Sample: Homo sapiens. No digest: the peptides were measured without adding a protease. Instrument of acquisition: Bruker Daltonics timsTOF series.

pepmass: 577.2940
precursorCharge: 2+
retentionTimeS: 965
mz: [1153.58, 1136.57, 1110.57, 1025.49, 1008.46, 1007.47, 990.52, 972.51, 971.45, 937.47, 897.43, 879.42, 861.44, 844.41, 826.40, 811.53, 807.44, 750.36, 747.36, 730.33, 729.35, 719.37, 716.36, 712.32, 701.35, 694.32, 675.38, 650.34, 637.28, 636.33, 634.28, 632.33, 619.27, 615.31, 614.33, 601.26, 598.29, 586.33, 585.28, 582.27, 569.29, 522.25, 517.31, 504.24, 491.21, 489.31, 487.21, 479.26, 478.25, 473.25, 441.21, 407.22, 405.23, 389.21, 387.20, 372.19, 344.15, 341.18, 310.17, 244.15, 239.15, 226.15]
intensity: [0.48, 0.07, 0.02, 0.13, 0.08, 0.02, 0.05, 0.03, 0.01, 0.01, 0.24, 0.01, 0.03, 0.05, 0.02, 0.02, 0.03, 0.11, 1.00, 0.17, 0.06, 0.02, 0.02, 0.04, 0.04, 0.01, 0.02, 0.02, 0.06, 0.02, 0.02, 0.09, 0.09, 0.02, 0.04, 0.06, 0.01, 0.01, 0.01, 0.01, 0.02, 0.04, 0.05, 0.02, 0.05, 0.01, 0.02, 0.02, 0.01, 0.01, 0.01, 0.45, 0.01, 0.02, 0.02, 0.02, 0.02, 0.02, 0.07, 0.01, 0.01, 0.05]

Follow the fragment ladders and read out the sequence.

Taking the precursor at m/z 577.2940 with its charge of 2+, we get a neutral mass of 1152.573 Da.

y series | from C-terminus | start H2O + H+ (19.018):
y2 310.17: +291.15 = a gap that may be K + Y (this step gives no order)
y3 407.22: +97.05 = P
y4 522.25: +115.03 = D
y5 637.28: +115.03 = D
y6 750.36: +113.08 = L/I
y7 897.43: +147.07 = F
y8 1025.49: +128.06 = Q
How far from the last y ion to MH+? 128.09 = K

b series, N-terminal residue first, counted from a proton (1.007):
b(n) 517.31: +516.30 = a stretch of undetermined residues
b(n) 632.33: +115.02 = D
b(n) 747.36: +115.03 = D
b(n) 844.41: +97.05 = P
b(n) 972.51: +128.10 = K
End of the b ladder to MH+ - H2O: 163.06 = Y

Match: KQFLDDPKY, calculated mass 1152.582 Da. The ladders do not distinguish L from I.

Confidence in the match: 0.99
Marked peaks: {"747.36": "b6", "1153.58": "precursor", "407.22": "y3", "897.43": "y7", "730.33": "b6-NH3", "1025.49": "y8", "750.36": "y6", "632.33": "b5", "619.27": "y5-H2O", "1008.46": "y8-NH3", "310.17": "y2", "729.35": "b6-H2O", "637.28": "y5", "844.41": "b7", "226.15": "PK internal", "491.21": "FLDD internal", "517.31": "b4", "614.33": "b5-H2O", "522.25": "y4", "972.51": "b8", "504.24": "y4-H2O", "719.37": "a6", "615.31": "b5-NH3", "387.20": "b3-NH3", "344.15": "LDD internal", "1007.47": "y8-H2O", "389.21": "y3-H2O", "341.18": "DPK internal", "826.40": "b7-H2O", "489.31": "a4", "879.42": "y7-H2O", "239.15": "b2-H2O", "478.25": "b8-NH3²⁺"}